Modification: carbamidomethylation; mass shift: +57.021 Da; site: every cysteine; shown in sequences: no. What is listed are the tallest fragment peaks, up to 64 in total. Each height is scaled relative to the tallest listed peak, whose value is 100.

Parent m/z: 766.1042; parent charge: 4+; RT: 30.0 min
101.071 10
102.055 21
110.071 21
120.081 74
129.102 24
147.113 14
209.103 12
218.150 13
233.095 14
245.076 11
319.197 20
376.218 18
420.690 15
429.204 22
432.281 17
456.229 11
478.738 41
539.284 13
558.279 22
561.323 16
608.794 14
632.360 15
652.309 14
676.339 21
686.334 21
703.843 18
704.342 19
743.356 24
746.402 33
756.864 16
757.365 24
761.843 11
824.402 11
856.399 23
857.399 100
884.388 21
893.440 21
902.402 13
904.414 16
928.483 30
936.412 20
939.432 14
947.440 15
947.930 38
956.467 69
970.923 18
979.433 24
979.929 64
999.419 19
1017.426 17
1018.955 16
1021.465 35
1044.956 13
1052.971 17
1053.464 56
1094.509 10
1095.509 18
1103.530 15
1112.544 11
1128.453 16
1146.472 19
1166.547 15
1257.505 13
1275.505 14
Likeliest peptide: SRWQQGNVFSCSVM[Oxidation]HEALHN[Deamidated]HYTQK
Est. probability: 0.90
Other possibilities: n/a
Modified residues: oxidation on M14 and deamidation on N20; Theoretical neutral mass: 3060.3719 Da; Error: +5.2 ppm; Share of listed intensity explained: 62%; Cleavages seen: 13 of 24; Precursor neutral mass: 3060.388 Da; Residues whose order the peaks leave open: S1-Q4, S12-E16, A17-N20, T23-Q24
Ion assignments: 147.113 y1; 376.218 y3; 539.284 y4; 676.339 y5; 1112.544 y9; 856.399 y14++; 936.412 y15++; 979.929 y16++; 1053.464 y17++; 558.279 b4; 686.334 b5; 743.356 b6; 857.399 b7; 429.204 b7++; 956.467 b8; 478.738 b8++; 1103.530 b9; 129.102 y1-H2O; 1095.509 y9-NH3; 824.402 y14-CH4SO++; 904.414 y15-CH4SO++; 947.930 y16-CH4SO++; 970.923 y16-H2O++; 1021.465 y17-CH4SO++; 1044.956 y17-NH3++; 420.690 b7-NH3++; 939.432 b8-NH3; 761.843 p-NH3++++; 101.071 imm. Q; 102.055 imm. E; 110.071 imm. H; 120.081 imm. F

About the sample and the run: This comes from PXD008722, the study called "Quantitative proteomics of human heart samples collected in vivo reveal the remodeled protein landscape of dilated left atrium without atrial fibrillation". The sample originates from Homo sapiens. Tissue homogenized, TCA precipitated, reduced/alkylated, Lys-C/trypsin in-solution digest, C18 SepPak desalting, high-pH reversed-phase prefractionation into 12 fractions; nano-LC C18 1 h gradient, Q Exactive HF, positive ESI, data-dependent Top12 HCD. Sample details: material: right atrium biopsy; clinical group: mitral valve regurgitation; fraction: 5. Cleavage enzyme: trypsin. Method used for fragmentation: HCD.